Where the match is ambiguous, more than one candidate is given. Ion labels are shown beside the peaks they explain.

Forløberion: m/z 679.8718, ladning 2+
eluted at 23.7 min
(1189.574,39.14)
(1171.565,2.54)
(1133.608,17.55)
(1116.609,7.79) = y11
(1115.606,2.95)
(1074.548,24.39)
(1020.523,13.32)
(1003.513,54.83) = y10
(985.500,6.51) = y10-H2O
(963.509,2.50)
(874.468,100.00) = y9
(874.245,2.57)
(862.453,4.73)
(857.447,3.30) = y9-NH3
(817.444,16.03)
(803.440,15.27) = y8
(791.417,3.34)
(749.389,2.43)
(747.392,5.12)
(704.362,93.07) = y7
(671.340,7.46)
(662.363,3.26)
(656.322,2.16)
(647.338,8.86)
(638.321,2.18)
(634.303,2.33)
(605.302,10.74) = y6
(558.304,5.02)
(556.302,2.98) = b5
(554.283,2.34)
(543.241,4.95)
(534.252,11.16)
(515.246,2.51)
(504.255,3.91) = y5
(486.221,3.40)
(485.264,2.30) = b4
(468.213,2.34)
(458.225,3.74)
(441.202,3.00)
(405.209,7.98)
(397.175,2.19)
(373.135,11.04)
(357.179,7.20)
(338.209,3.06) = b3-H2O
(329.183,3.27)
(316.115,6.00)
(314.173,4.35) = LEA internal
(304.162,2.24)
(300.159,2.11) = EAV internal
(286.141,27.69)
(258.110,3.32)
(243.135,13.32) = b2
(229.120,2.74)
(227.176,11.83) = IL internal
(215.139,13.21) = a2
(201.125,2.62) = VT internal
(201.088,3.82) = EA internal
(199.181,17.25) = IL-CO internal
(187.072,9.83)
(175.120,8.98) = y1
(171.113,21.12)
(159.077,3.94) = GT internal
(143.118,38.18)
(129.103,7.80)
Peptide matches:
- EILEAVVTNGTGR (prob. 0.98)
Elemental formula: C57H99N17O21; Bond coverage: 8 of 12; Source protein: Penicillin binding protein transpeptidase domain (DEACI_0195, A0A8S0WQV9); Position in protein: 475-487; Protein's organism: Acididesulfobacillus acetoxydans; Precursor neutral mass: 1357.729 Da; Residues whose order the peaks leave open: E1-I2, N9-G12
Probable second peptide in the scan: GIDAEGLGLETER [z=2] - b2 at 171.113, b3 at 286.141, y2 at 304.162, b4 at 357.179, y3 at 405.209, b5 at 486.221, y4 at 534.252, b6 at 543.241, y5 at 647.338, y7 at 817.444, y10 at 1074.548, y11 at 1189.574

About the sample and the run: Species of origin: Acididesulfobacillus acetoxydans. The peptides result from digestion with trypsin. Note that the data were acquired on Orbitrap Exploris 480 with HCD fragmentation.